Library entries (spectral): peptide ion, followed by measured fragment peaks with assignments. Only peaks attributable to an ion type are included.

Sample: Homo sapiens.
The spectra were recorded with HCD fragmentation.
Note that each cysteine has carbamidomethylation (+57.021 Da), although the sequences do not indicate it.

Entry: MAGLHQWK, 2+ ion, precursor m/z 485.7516
110.072	35	immonium H
129.103	20	y_1-H2O
130.086	17	y_1-NH3
147.113	23	y_1
159.092	9	immonium W
175.091	100	a_2
203.085	45	b_2
251.151	4	int(LH)
260.107	45	b_3
266.126	43	int(HQ)
287.149	3	int(QW-CO)
299.660	16	y_4++
308.173	18	int(GLH)
315.145	6	int(QW)
333.193	24	y_2
356.204	9	y_5++
379.209	22	int(LHQ)
384.713	38	y_6++
420.231	57	y_7++
436.232	37	int(GLHQ)
443.241	30	y_3-H2O
444.226	29	y_3-NH3
452.206	11	int(HQW)
461.252	33	y_3
477.240	5	parent-NH3++
482.257	7	a_5
510.250	11	b_5
580.301	5	y_4-H2O
581.290	3	y_4-NH3
598.311	61	y_4
638.309	14	b_6
711.394	13	y_5
751.396	8	y_6-NH3
768.417	96	y_6
822.433	7	y_7-NH3
824.387	3	b_7
839.455	100	y_7
Confidence: 99%

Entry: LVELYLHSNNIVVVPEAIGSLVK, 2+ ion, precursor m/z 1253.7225
110.072	11	immonium H
129.103	22	y_1-H2O
136.076	12	immonium Y
147.113	10	y_1
157.134	7	int(AI-CO)
185.129	7	int(AI)
229.119	9	int(VE)
242.151	10	int(AIG)
327.203	7	int(NIV)
359.272	7	y_3
503.318	8	y_5
555.279	8	int(PEAIGS)
618.347	13	b_5
868.495	13	b_7
888.497	22	y_17++
913.540	100	y_9
1012.605	14	y_10
1069.557	29	b_9
1111.668	24	y_11
1183.601	11	b_10
1210.737	12	y_12
1245.215	34	parent-NH3++
1395.765	10	b_12
1494.816	30	b_13
1593.911	52	b_14
1638.948	21	y_16
1776.018	11	y_17
Confidence: 99%

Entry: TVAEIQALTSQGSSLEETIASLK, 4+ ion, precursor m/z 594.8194
129.102	13	y_1-H2O
130.087	8	y_1-NH3
147.113	18	y_1
173.128	100	a_2
187.144	7	int(LT-CO)
201.087	15	int(AE)
201.123	53	b_2
215.139	13	int(LT)
216.098	14	int(SQ)
242.150	7	int(IQ)
243.133	12	int(EI)
260.197	12	y_2
272.160	10	b_3
273.120	6	int(SQG)
286.175	6	int(ALT)
314.170	10	int(AEI)
347.229	31	y_3
383.191	9	b_4-H2O
401.203	27	b_4
418.266	60	y_4
442.228	7	int(AEIQ)
486.293	6	a_5
496.281	11	b_5-H2O
514.286	15	b_5
531.352	29	y_5
624.333	6	b_6-H2O
632.398	47	y_6
642.346	14	b_6
672.852	6	y_13-H2O++
695.371	19	b_7-H2O
713.383	31	b_7
743.428	12	y_7-H2O
761.440	65	y_7
808.458	7	b_8-H2O
872.474	17	y_8-H2O
890.483	65	y_8
1003.568	13	y_9
1090.602	15	y_10
1234.652	20	y_12
Confidence: 99%

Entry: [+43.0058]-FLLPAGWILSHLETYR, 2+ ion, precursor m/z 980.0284
110.071	3	immonium H
120.081	26	immonium F
141.102	9	int(PA-CO)
159.092	17	immonium W
163.087	66	a_1
169.097	10	int(PA)
175.119	13	y_1
191.081	100	b_1
201.123	3	int(LS)
211.144	3	int(LP)
226.119	15	int(PAG)
244.108	7	int(GW)
276.170	4	a_2
304.166	82	b_2
338.183	5	y_2
357.191	4	int(GWI)
412.198	17	int(PAGW)
417.250	7	b_3
439.230	7	y_3
525.284	10	int(PAGWI)
568.271	7	y_4
681.356	7	y_5
818.415	12	y_6
905.449	27	y_7
1018.533	26	y_8
1131.617	16	y_9
1317.703	3	y_10
1445.756	4	y_12
1542.806	32	y_13
Confidence: 99%